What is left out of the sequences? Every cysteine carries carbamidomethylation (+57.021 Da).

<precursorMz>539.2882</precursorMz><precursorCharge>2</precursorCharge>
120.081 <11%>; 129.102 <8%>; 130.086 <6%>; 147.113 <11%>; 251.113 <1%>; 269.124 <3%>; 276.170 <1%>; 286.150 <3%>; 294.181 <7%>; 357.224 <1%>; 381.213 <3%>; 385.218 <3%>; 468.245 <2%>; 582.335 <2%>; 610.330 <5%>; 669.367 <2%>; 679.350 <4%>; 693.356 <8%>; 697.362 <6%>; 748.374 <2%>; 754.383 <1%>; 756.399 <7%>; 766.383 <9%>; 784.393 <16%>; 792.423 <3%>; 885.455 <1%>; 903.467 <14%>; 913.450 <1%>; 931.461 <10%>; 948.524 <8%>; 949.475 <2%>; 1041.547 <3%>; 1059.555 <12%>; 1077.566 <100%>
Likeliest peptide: ERVPGASSFK (firm)
Modifications: none
Calculated monoisotopic mass: 1076.5615 Da
Precursor error: +0.4 ppm
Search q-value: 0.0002
Order not fixed by the main ion series: P4-A6
Interpreted peaks:
m/z 1077.566: precursor+
m/z 784.393: b8+
m/z 903.467: a9+
m/z 147.113: y1+
m/z 120.081: immonium F
m/z 931.461: b9+
m/z 766.383: b8-H2O+
m/z 693.356: y7+
m/z 129.102: y1-H2O+
m/z 948.524: y9+
m/z 294.181: y2+
m/z 756.399: a8+
m/z 130.086: y1-NH3+
m/z 697.362: b7+
m/z 610.330: b6+
m/z 679.350: b7-H2O+
m/z 269.124: b2-NH3+
m/z 286.150: b2+
m/z 381.213: y3+
m/z 792.423: y8+
m/z 385.218: b3+
m/z 582.335: a6+
m/z 669.367: a7+
m/z 468.245: y4+
m/z 913.450: b9-H2O+
m/z 276.170: y2-H2O+
m/z 357.224: a3+

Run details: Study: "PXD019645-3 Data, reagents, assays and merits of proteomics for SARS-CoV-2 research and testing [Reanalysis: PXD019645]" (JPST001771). Recorded for this sample: material: cells. Proteins were digested with trypsin. Spectra from Orbitrap Fusion Lumos.